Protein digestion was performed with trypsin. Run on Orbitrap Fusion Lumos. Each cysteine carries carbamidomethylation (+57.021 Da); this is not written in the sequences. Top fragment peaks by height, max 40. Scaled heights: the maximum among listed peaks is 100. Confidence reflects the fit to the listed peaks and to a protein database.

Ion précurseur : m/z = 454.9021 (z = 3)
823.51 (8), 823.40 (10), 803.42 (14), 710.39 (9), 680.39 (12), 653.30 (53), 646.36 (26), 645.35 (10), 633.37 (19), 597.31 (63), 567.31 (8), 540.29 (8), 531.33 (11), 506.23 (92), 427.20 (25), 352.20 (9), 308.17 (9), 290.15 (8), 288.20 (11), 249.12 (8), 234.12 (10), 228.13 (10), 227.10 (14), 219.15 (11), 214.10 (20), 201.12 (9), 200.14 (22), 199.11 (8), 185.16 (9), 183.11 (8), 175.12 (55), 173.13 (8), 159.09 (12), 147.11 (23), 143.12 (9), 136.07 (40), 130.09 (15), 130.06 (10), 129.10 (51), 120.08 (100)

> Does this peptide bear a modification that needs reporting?
No modification to report.

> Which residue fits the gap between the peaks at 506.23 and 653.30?
Gap of 147.07 observed, consistent with residue mass 147.07 for phenylalanine (F).

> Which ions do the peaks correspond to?
175.12 is y1; 290.15 is y2; 427.20 is y3; 214.10 is y3^2+; 540.29 is y4; 597.31 is y5; 710.39 is y6; 506.23 is b4; 653.30 is b5; 823.40 is b7; 308.17 is int. GLH; 120.08 is immonium F

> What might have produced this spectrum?
RFSDFLGLHDR
Conf.: high

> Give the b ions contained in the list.
b4, b5 and b7.

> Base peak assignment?
You are looking at immonium F at m/z 120.08, which corresponds to the immonium ion of phenylalanine.

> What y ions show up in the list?
y1, y2, y3, y4, y5 and y6.